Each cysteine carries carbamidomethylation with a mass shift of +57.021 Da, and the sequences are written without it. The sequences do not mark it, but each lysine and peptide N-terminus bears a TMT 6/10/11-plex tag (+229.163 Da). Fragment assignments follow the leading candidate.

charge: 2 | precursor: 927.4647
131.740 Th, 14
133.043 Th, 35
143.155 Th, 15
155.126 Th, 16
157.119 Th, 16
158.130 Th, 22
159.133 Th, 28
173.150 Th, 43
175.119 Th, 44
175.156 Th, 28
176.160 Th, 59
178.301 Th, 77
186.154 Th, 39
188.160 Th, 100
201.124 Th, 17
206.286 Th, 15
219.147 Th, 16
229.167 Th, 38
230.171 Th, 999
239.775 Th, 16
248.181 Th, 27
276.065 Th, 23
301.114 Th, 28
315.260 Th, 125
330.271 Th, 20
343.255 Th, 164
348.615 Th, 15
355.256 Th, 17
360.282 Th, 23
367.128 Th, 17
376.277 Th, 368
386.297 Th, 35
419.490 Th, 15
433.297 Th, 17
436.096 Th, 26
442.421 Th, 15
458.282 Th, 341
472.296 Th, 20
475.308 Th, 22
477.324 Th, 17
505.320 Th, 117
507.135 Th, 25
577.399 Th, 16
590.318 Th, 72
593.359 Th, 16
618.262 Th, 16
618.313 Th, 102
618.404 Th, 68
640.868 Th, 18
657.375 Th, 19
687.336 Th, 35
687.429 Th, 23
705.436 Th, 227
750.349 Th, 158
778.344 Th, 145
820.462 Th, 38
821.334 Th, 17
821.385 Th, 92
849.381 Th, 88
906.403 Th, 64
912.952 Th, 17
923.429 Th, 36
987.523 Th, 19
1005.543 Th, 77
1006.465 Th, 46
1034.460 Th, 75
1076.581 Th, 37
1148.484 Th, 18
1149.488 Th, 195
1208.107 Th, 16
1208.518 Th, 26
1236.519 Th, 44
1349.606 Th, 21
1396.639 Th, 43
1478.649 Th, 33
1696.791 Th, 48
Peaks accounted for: {"y1": 376.28, "y2": 505.32, "y3": 618.40, "y4": 705.44, "y5": 820.46, "y7": 1005.54, "y8": 1076.58, "y10": 1396.64, "b1": 343.26, "b2": 458.28, "b3": 618.31, "b4": 778.34, "b5": 849.38, "b6": 906.40, "b7": 1034.46, "b8": 1149.49, "b9": 1236.52, "b10": 1349.61, "b11": 1478.65, "y4-H2O": 687.43, "a1": 315.26, "a3": 590.32, "a4": 750.35, "a5": 821.39, "a7": 1006.47, "a9": 1208.52, "internal-SL": 201.12, "internal-DC": 276.07, "internal-GQD": 301.11, "internal-DCC": 436.10, "internal-DCCA": 507.14, "Imm-C(cam)": 133.04, "whole tag": 230.17}
Best hit: LDCCAGQDSLEK
Reliability: confident
Mods: only the fixed ones
Monoisotopic mass: 1852.9065 Da
Share of listed intensity explained: 78%
Bonds covered: 11 of 11
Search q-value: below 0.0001
Protein match: Secernin-1 (Scrn1, Q9CZC8)
Residues: 233-244
Order not shown by the fragments: none

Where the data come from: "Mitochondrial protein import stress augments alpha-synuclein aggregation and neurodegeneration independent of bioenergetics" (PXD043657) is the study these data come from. Organism(s): Mus musculus. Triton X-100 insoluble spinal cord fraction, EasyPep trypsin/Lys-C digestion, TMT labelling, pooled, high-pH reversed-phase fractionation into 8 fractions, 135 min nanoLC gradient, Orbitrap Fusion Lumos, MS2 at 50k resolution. Sample details: material: spinal cord, Triton X-100 insoluble fraction; extract: 0.5% Triton X-100 insoluble fraction. The proteins were cleaved with trypsin. Source instrument: Orbitrap Fusion Lumos.